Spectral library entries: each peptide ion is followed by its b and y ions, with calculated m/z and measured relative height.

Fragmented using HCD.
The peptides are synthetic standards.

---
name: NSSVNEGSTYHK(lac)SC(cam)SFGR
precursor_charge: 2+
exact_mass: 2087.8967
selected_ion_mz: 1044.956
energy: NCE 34
msms:
  175.119: 69  # y1+
  202.082: 100  # b2+
  232.140: 44  # y2+
  1458.643: 54  # y12+

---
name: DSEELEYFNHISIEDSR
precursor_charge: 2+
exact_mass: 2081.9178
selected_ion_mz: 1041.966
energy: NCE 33
msms:
  175.119: 58  # y1+
  203.066: 32  # b2+
  262.151: 100  # y2+
  332.109: 25  # b3+
  377.178: 30  # y3+
  461.151: 25  # b4+
  574.235: 31  # b5+
  706.337: 59  # y6+
  819.421: 40  # y7+
  956.480: 36  # y8+
  1070.522: 72  # y9+
  1217.591: 45  # y10+
  1380.654: 26  # y11+
  1509.697: 34  # y12+

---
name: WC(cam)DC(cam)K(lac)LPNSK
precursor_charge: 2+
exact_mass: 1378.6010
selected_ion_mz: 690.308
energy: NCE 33
msms:
  147.113: 6  # y1+
  234.145: 12  # y2+
  348.188: 9  # y3+
  445.241: 100  # y4+
  558.325: 20  # y5+
  758.441: 8  # y6+
  918.471: 10  # y7+

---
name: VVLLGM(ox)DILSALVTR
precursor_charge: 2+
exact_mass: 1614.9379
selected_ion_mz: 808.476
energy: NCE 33
msms:
  175.119: 33  # y1+
  199.144: 100  # b2+
  276.167: 14  # y2+
  312.228: 59  # b3+
  375.235: 18  # y3+
  488.319: 16  # y4+
  559.356: 16  # y5+
  646.388: 45  # y6+
  759.472: 60  # y7+
  872.556: 28  # y8+
  987.583: 34  # y9+
  1128.633: 53  # b11+
  1134.619: 10  # y10+
  1191.640: 62  # y11+
  1241.717: 19  # b12+
  1304.724: 20  # y12+
  1417.808: 8  # y13+

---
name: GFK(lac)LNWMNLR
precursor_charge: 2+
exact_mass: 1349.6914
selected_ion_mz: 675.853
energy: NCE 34
msms:
  175.119: 49  # y1+
  205.097: 10  # b2+
  288.203: 12  # y2+
  402.246: 17  # y3+
  405.213: 52  # b3+
  533.286: 27  # y4+
  719.366: 30  # y5+
  833.409: 91  # y6+
  946.493: 100  # y7+
  1146.609: 28  # y8+

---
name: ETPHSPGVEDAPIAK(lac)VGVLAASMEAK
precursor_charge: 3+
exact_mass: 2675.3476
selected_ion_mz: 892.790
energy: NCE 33
msms:
  147.113: 11  # y1+
  218.150: 11  # y2+
  231.098: 2  # b2+
  347.193: 11  # y3+
  478.233: 9  # y4+
  525.230: 4  # b10++
  552.241: 10  # b5+
  560.749: 8  # b11++
  565.265: 23  # y5+
  609.275: 7  # b12++
  636.302: 20  # y6+
  665.817: 3  # b13++
  701.336: 3  # b14++
  707.339: 36  # y7+
  778.939: 4  # y15++
  805.384: 8  # b8+
  820.423: 30  # y8+
  879.439: 3  # b17++
  919.492: 15  # y9+
  976.513: 100  # y10+
  986.027: 3  # y19++
  1049.453: 9  # b10+
  1075.582: 41  # y11+
  1120.491: 38  # b11+
  1275.698: 17  # y12+
  1330.627: 15  # b13+
  1346.735: 16  # y13+
  1401.664: 25  # b14+
  1556.872: 4  # y15+
  1601.781: 4  # b15+

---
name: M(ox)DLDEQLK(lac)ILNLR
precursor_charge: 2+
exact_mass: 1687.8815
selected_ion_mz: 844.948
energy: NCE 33
msms:
  175.119: 73  # y1+
  263.070: 85  # b2+
  288.203: 26  # y2+
  376.154: 57  # b3+
  402.246: 56  # y3+
  491.181: 25  # b4+
  515.330: 86  # y4+
  620.223: 12  # b5+
  628.414: 70  # y5+
  748.282: 10  # b6+
  771.430: 14  # y12++
  828.530: 100  # y6+
  861.366: 12  # b7+
  941.614: 75  # y7+
  1069.673: 51  # y8+
  1198.715: 50  # y9+
  1313.742: 85  # y10+
  1426.826: 22  # y11+

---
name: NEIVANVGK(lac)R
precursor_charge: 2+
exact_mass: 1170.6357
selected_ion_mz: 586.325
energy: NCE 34
msms:
  175.119: 58  # y1+
  244.093: 69  # b2+
  357.177: 39  # b3+
  375.235: 2  # y2+
  432.257: 17  # y3+
  456.245: 4  # b4+
  531.325: 9  # y4+
  645.368: 23  # y5+
  716.405: 77  # y6+
  815.473: 100  # y7+
  928.557: 45  # y8+

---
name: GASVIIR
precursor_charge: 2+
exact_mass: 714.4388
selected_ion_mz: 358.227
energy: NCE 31
msms:
  129.066: 24  # b2+
  175.119: 23  # y1+
  216.098: 9  # b3+
  250.681: 2  # y4++
  288.203: 23  # y2+
  315.166: 3  # b4+
  401.287: 100  # y3+
  428.250: 1  # b5+
  500.355: 26  # y4+
  541.334: 1  # b6+
  587.388: 64  # y5+